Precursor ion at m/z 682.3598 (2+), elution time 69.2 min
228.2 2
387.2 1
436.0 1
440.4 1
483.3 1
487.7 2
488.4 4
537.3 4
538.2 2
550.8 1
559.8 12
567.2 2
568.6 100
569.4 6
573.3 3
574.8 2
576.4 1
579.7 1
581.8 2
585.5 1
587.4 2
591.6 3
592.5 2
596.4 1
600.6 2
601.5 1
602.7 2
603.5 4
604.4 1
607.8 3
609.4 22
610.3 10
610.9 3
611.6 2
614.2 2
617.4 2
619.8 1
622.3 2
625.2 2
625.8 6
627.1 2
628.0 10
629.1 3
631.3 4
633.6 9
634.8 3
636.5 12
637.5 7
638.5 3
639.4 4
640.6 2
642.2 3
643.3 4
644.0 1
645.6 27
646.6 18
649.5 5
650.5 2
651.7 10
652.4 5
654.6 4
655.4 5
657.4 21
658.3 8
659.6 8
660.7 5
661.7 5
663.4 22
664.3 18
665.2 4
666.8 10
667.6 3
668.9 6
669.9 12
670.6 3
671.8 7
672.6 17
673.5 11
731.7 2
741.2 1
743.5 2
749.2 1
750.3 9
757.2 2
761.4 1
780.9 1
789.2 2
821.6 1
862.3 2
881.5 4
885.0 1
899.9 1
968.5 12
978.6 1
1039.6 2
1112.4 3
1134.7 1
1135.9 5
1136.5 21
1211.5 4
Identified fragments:
| m/z | ion |
|---|---|
| 488.4 | y4 |
| 559.8 | y10-H2O++ |
| 568.6 | y10++ |
| 614.2 | b6 |
| 625.8 | y11++ |
| 750.3 | y6 |
| 881.5 | y7 |
| 968.5 | y8 |
| 1039.6 | y9 |
| 1112.4 | b10 |
| 1136.5 | y10 |
| 1211.5 | b11 |
Sequences that fit:
1. INPASMFDVHVK[Label:13C(6)] (0.99)
Calculated mass: 1362.7061 Da | Error: -0.8 ppm | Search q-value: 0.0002 | Protein match: Glycogen phosphorylase, brain form (Pygb, Q8CI94) | Residues: 558-569 | Measured neutral mass: 1362.705 Da | Residues whose order the peaks leave open: F7-D8, V9-H10

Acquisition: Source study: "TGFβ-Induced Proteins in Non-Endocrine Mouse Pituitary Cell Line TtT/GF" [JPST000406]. The sample was sourced from Mus musculus. Conditions of this sample: strain: TtT/GF; material: cultured cells; silac mix: vehicle (light) and SB431542 TGFβ receptor I inhibitor (heavy); fraction: fraction 16. enzyme=trypsin. Instrument used: LTQ Orbitrap. Fragments were measured at unit resolution, so match them within 0.5 m/z.